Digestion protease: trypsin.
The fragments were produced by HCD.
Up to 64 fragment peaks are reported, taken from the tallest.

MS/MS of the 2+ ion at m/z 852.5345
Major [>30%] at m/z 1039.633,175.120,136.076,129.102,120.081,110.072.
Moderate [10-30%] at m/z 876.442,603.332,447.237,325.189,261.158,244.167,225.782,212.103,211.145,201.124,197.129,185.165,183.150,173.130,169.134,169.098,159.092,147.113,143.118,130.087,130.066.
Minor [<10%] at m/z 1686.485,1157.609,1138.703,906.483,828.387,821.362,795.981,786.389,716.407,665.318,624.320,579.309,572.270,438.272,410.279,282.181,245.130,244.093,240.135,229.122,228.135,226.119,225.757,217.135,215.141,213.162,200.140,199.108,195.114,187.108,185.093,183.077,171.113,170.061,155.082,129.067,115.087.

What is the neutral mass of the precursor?
The neutral mass is 1703.054 Da, from (m/z − 1.00728) × 2.

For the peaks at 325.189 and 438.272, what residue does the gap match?
Gap of 113.083 observed, consistent with residue mass 113.084 for leucine or isoleucine (L/I).

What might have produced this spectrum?
LPNIKVPLILGVWGGK [99%]

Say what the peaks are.
129.102 y1-H2O; 130.087 y1-NH3; 147.113 y1; 159.092 imm W; 183.150 a2; 187.108 y2-NH3; 211.145 b2; 261.158 y3; 325.189 b3; 410.279 a4; 438.272 b4; 447.237 y4; 603.332 y6; 716.407 y7; 795.981 y15^2; 1039.633 y10; 1138.703 y11